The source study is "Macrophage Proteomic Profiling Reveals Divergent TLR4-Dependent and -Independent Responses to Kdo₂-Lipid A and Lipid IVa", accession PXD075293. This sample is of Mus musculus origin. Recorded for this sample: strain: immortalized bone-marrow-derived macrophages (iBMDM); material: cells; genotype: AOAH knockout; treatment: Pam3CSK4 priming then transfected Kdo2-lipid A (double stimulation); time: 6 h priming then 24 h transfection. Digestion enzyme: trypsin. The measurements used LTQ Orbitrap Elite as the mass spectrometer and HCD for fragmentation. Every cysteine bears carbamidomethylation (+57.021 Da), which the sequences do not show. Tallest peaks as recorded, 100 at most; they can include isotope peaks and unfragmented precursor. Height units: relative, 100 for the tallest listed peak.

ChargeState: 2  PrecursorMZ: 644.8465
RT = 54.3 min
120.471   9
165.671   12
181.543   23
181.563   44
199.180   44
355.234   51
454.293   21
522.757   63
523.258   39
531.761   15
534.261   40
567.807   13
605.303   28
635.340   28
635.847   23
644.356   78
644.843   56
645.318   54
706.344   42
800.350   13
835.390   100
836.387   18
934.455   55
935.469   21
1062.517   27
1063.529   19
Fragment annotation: y8 835.390, y10-H2O^2 522.757, precursor^2 644.843, y9 934.455, b3 355.234, a2 199.180, y7 706.344, y5 534.261, y10-H2O^2 13C 523.258, y6 605.303, y10 1062.517, y10 13C 1063.529, y8 13C 836.387, y10^2 531.761
Best match: LLQVETASNSAR - very high, 99%
Mods: none | Molecular formula: C53H93N17O20 | Mass error: +0.1 ppm | Explained intensity: 64% | Bond coverage: 6 of 11 | Observed mass: 1287.678 Da | Order taken from the database: S8-R12